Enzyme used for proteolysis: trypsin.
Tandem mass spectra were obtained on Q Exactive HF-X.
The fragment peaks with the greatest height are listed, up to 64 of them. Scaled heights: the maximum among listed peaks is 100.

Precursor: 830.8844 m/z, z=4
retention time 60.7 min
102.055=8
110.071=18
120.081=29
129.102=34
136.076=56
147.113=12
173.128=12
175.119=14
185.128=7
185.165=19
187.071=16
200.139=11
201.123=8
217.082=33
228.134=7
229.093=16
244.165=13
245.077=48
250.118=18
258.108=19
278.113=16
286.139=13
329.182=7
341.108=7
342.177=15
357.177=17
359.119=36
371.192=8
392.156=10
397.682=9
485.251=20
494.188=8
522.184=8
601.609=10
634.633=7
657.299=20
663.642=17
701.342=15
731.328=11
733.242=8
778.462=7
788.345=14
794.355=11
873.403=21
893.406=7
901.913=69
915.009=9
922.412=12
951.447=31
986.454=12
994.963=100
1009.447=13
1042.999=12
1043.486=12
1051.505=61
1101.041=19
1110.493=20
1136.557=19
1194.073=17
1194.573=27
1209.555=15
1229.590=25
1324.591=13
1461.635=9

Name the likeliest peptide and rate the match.
1. DENYNNLADAVISVGGINHDVTSGAHGDYFR - secure, 99%

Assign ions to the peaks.
994.963 [y19 2+], 901.913 [y17 2+], 1051.505 [y20 2+], 136.076 [Y immonium], 245.077 [b2], 359.119 [b3], 217.082 [a2], 951.447 [y18 2+], 120.081 [F immonium], 1194.573 [y23 2+ isotope], 1229.590 [y24 2+], 873.403 [y16 2+], 1110.493 [y10], 657.299 [y5], 485.251 [y3], 1101.041 [y21 2+], 258.108 [internal-ADA], 1136.557 [y22 2+], 110.071 [H immonium], 250.118 [internal-NY-CO], 357.177 [internal-ADAV], 663.642 [y19 3+], 1194.073 [y23 2+], 229.093 [internal-NN], 187.071 [internal-AD], 278.113 [internal-NY], 701.342 [y20 3+], 342.177 [internal-NNL], 1209.555 [y11], 175.119 [y1], 788.345 [y14 2+], 286.139 [internal-DAV], 1324.591 [y12], 1009.447 [y9], 1042.999 [y20-NH3 2+], 922.412 [y8], 986.454 [y19-NH3 2+], 173.128 [internal-IS-CO], 200.139 [internal-NL-CO], 794.355 [y6], 731.328 [y13 2+], 601.609 [y17 3+], 392.156 [internal-NYN], 397.682 [y6 2+], 522.184 [b4], 494.188 [a4], 371.192 [internal-LADA], 201.123 [internal-IS], 102.055 [E immonium], 733.242 [b6-NH3], 893.406 [y17-NH3 2+], 634.633 [y18 3+], 341.108 [b3-H2O], 228.134 [internal-NL], 185.128 [internal-LA]

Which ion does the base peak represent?
Ion: y19 2+. m/z: 994.963. Corresponds to the last 19 residues (SVGGINHDVTSGAHGDYFR), charge 2+.

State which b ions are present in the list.
b2, b3 and b4.

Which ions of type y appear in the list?
y1, y3, y5, y6, y8, y9, y10, y11, y12, y13, y14, y16, y17, y18, y19, y20, y21, y22, y23 and y24.

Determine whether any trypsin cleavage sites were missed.
No site was missed.